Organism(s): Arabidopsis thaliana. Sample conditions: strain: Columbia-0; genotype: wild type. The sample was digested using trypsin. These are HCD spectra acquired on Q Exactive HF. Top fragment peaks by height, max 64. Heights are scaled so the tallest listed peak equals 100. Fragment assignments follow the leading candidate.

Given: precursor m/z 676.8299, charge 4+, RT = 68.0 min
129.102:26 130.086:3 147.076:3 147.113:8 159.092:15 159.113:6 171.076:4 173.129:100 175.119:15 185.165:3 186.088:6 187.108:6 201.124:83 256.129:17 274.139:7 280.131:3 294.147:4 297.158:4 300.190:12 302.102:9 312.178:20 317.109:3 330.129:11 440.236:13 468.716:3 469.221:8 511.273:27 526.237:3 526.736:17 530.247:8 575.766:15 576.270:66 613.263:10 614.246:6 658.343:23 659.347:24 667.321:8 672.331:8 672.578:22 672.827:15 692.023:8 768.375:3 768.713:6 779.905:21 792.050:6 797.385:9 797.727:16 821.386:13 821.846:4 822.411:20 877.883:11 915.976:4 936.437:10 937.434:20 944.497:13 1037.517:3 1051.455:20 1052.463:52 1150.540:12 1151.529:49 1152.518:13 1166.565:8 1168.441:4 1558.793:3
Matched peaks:
  147.113 y1 +K
  1037.517 y8
  1166.565 y9 +E
  1558.793 y13
  779.905 y13 2+
  915.976 y16 2+ +GSK
  944.497 y17 2+ +G
  692.023 y18 3+ +W
  768.375 y20 3+ +ND
  797.385 y21 3+ +S
  129.102 y1-H2O
  130.086 y1-NH3
  297.158 b3-H2O
  613.263 b6-H2O
  614.246 b6-NH3
  672.331 prec-H2O 4+
  672.578 prec-NH3 4+
  159.092 imm. W
  672.827 prec-NH3 4+ isotope
  768.713 y20 3+ isotope
  797.727 y21 3+ isotope
Proposed sequence: QSVSNDWGGSKPPVVEEDKEFLEK (prob. 90%)
Mods: none | Formula: C119H182N30O42 | Calculated mass: 2703.3028 Da | Residues whose order the peaks leave open: Q1-V3, N5-D6, G9-K11, P12-V15, E17-E23